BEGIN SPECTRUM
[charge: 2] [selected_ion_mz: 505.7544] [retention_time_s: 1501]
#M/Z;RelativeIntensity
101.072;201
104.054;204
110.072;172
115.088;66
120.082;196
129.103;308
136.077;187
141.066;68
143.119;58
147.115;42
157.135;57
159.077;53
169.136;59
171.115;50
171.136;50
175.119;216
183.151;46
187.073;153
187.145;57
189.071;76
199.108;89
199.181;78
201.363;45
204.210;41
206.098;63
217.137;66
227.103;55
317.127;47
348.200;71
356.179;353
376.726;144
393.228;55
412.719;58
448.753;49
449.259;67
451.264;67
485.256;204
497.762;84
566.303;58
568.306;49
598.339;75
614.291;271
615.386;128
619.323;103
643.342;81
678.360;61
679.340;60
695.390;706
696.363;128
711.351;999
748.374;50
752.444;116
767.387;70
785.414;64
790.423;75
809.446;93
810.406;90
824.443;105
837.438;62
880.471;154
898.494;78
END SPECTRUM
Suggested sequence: ADLPEFYR (prob. 0.99)
Calculated monoisotopic mass: 1009.4869 Da; Precursor mass error: +7.3 ppm; Matched intensity: 37%; Bonds covered: 5 of 7; Neutral mass: 1009.494 Da; Residues whose order the peaks leave open: A1-D2, F6-Y7
Interpreted peaks: Imm-F = 120.082, Imm-Y = 136.077, a2 = 159.077, y1 = 175.119, b2 = 187.073, y5(2+) = 356.179, y6(2+) = 412.719, y3 = 485.256, y4 = 614.291, y5 = 711.351, y6 = 824.443
Further peaks fit a co-eluting peptide: MGQPFYLR/2 at m/z 506.26, with b2 = 189.071, b3 = 317.127, y4 = 598.339, y5 = 695.390, y7 = 880.471

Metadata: Derived from Acididesulfobacillus acetoxydans. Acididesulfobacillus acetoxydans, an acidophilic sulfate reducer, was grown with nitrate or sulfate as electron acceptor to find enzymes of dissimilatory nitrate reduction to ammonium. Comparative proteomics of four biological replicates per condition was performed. Sample details: strain: DSM 29876; material: cells; medium: anoxic basal medium with glycerol and yeast extract; time: mid-exponential phase; treatment: sulfate as electron acceptor (20 mM sulfate). Digestion protease: trypsin. Spectra from Orbitrap Exploris 480, fragmentation method HCD.